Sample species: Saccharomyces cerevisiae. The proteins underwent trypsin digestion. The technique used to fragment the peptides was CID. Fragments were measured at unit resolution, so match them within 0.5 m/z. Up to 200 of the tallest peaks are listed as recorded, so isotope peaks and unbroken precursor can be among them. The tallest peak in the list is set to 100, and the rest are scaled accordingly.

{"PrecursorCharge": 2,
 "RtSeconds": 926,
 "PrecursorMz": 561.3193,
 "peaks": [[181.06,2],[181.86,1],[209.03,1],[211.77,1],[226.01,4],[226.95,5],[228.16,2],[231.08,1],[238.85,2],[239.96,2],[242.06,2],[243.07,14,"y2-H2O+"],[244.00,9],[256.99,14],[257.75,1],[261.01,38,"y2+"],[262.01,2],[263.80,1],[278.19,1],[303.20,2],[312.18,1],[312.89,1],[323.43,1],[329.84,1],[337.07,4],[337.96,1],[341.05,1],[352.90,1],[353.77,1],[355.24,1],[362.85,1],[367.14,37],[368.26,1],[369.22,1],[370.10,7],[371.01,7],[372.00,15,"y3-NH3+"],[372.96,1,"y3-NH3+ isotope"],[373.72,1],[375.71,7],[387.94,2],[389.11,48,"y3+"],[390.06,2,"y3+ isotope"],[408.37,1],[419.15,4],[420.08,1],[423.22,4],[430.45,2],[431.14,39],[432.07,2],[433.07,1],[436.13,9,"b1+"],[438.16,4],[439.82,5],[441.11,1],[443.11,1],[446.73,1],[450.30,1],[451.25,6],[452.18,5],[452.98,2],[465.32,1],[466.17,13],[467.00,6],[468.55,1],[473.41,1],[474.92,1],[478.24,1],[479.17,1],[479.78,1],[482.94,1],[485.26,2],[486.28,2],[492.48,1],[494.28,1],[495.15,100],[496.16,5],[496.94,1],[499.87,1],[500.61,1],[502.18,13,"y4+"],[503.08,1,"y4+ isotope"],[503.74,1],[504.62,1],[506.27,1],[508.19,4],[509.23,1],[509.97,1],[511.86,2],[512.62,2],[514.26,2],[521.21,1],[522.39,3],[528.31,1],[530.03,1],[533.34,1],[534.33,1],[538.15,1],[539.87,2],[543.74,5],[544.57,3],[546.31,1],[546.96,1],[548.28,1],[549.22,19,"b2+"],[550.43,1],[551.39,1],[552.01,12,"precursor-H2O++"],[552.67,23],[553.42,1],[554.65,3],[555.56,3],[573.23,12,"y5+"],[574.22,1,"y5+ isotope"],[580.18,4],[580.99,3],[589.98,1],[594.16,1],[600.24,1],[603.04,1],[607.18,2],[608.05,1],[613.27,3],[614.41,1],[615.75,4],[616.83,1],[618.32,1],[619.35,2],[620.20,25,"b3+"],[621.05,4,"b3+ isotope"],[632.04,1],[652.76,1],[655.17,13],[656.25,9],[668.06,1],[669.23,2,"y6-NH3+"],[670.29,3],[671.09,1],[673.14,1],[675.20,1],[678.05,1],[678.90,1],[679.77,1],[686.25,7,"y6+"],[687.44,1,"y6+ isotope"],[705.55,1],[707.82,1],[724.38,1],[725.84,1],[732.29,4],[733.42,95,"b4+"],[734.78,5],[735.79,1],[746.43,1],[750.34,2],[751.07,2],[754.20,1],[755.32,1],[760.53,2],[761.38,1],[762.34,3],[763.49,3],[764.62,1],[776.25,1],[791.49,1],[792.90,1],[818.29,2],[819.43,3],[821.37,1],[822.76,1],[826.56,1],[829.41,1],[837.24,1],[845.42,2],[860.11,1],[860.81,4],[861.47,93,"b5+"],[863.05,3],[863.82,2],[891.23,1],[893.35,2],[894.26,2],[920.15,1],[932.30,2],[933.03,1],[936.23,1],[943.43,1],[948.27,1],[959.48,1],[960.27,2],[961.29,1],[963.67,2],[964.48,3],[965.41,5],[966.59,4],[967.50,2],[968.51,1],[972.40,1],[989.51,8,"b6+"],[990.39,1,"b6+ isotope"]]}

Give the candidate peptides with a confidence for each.
[iTRAQ8plex]-MIAIQQN
Assignment confidence: 0.99
Alternatives: none close

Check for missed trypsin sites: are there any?
No, none.

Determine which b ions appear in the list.
b1, b2, b3, b4, b5 and b6.